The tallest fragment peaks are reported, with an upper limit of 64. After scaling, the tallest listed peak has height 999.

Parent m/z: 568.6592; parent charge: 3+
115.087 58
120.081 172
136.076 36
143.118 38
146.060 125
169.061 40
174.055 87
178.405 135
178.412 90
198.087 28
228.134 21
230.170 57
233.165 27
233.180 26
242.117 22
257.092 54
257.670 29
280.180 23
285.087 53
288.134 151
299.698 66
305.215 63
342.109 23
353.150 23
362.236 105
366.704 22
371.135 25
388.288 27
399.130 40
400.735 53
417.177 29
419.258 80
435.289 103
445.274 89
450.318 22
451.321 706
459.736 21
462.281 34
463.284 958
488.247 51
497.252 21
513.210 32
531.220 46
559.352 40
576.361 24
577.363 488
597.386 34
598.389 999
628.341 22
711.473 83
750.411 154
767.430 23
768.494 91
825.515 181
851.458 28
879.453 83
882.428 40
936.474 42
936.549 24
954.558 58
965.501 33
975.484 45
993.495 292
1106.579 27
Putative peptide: [+304.2071]-GTPW[+3.9949]EGGLFK[+304.2071]
Posterior probability: 90%
Mods: a TMTpro tag on the N-terminus, oxidation to kynurenine on W4 and a TMTpro tag on K10
Molecular formula: C67[13C]14H124N14[15N]4O21
Theoretical neutral mass: 1702.9540 Da
Error: +1.1 ppm
Intensity explained: 69%
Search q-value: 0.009
Source protein: SUMO-conjugating enzyme UBC9 (UBE2I, P63279)
Location: 50-59
Species: Homo sapiens
Residues the ladder does not order: P3-W4
Peak identities: 451.321 is y1, 598.389 is y2, 299.698 is y2++, 711.473 is y3, 768.494 is y4, 825.515 is y5, 954.558 is y6, 362.236 is b1, 463.284 is b2, 750.411 is b4, 879.453 is b5, 936.474 is b6, 993.495 is b7, 1106.579 is b8, 936.549 is y6-H2O, 445.274 is b2-H2O, 975.484 is b7-H2O, 435.289 is a2, 851.458 is a5, 965.501 is a7, 228.134 is int(GGL), 288.134 is int(PW[+3.9949]), 417.177 is int(PW[+3.9949]E), 531.220 is int(PW[+3.9949]EGG), 120.081 is immonium F, 305.215 is intact tag

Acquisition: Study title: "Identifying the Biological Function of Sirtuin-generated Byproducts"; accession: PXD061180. The sample under study is from Homo sapiens. The digestion used trypsin. Acquisition: HCD on Orbitrap Fusion Lumos.